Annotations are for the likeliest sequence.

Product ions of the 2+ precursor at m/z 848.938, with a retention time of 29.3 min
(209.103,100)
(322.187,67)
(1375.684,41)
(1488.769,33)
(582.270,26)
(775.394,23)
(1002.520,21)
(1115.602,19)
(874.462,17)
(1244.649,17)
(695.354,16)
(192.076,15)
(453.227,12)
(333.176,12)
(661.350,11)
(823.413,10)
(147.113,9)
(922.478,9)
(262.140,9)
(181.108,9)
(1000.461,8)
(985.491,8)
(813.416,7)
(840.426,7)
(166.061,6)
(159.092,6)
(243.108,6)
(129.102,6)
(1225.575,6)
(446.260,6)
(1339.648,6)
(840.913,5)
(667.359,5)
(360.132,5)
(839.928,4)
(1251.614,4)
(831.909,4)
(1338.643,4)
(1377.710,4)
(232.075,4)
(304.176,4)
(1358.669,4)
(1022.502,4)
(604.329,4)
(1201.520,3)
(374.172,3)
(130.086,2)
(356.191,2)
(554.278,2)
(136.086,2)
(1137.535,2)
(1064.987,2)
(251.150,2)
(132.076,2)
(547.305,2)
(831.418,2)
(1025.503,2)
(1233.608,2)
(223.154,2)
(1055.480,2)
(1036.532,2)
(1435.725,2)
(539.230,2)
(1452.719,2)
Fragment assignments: 147.113 (y1 +K); 262.140 (y2 +D); 333.176 (y3 +A); 446.260 (y4 +I); 547.305 (y5 +T); 604.329 (y6 +G); 661.350 (y7 +G); 775.394 (y8 +N); 874.462 (y9 +V); 1002.520 (y10 +Q); 1115.602 (y11 +I); 1244.649 (y12 +E); 1375.684 (y13 +M); 1488.769 (y14 +I); 813.416 (y15 2+ +H); 209.103 (b2 +AH); 322.187 (b3 +I); 453.227 (b4 +M); 582.270 (b5 +E); 695.354 (b6 +I); 823.413 (b7 +Q); 922.478 (b8 +V); 1036.532 (b9 +N); 1251.614 (b12 +GGT); 1435.725 (b14 +IA); 129.102 (y1-H2O); 130.086 (y1-NH3); 985.491 (y10-NH3); 1358.669 (y13-NH3); 304.176 (b3-H2O); 1233.608 (b12-H2O); 181.108 (a2); 554.278 (a5); 667.359 (a6); 839.928 (parent-H2O 2+); 840.426 (parent-NH3 2+); 223.154 (internal HI-CO); 251.150 (internal HI); 374.172 (internal IME)
Leading candidate: AHIMEIQVNGGTIADK - 99%
Explained intensity: 84% | Cleavages seen: 15 of 15 | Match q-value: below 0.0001 | Observed mass: 1695.861 Da | Stretches of unproven order: none

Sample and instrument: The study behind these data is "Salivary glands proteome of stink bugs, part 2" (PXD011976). The sample originates from Nezara viridula. Recorded for this sample: material: salivary glands; sex and stage: mature female; extract: soluble protein extract, trypsin digest. The enzyme used for digestion was trypsin. Acquired on Q Exactive Plus.